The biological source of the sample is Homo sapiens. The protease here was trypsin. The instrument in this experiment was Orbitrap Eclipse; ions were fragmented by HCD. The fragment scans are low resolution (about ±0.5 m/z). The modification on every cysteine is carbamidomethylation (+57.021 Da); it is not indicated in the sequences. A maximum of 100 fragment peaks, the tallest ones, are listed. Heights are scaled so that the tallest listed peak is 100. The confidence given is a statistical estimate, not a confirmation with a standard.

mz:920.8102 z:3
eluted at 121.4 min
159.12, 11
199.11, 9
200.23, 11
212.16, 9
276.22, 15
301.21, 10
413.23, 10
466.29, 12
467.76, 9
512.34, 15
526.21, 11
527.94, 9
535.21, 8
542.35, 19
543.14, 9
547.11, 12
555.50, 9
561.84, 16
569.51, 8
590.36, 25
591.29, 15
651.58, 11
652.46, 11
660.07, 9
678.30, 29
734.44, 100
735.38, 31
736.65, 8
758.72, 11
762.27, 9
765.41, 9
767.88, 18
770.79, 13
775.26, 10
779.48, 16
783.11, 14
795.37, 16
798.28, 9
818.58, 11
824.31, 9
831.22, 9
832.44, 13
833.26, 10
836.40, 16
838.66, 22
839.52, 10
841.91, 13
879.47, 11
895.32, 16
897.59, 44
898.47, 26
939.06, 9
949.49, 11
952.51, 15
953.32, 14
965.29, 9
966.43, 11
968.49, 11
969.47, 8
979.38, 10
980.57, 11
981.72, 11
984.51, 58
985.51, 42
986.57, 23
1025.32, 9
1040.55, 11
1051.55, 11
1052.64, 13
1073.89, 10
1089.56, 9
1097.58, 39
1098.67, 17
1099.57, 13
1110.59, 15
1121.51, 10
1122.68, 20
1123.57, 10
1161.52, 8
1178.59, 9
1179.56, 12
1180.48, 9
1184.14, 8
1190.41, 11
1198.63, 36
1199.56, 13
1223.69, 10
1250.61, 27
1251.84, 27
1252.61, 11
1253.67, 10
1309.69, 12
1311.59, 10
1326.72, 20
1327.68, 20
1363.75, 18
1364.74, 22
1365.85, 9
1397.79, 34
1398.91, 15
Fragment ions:
276.22  y2
734.44  y6
897.59  y7
984.51  y8
1097.58  y9
1198.63  y10
1326.72  y11
1397.79  y12
952.51  b9
1051.55  b10
1122.68  b11
561.84  b11^2
1179.56  b12
590.36  b12^2
1250.61  b13
1363.75  b14
832.44  b17^2
879.47  y7-18
1309.69  y11-17
735.38  y6+i
898.47  y7+i
985.51  y8+i
1123.57  b11+i
1180.48  b12+i
1199.56  y10+i
1327.68  y11+i
1398.91  y12+i
Shortlist:
  THVNLLCGGVAGAIAQTISYPFDVTR (confidence 99%)
PTMs: only the fixed ones; Elemental formula: C122H194N34O37S; Precursor mass error: +0.8 ppm; Matched intensity: 44%; Bond coverage: 13 of 25; Protein: Solute carrier family 25 member 16 (SLC25A16, P16260); Protein positions: 240-265; Protein's organism: Homo sapiens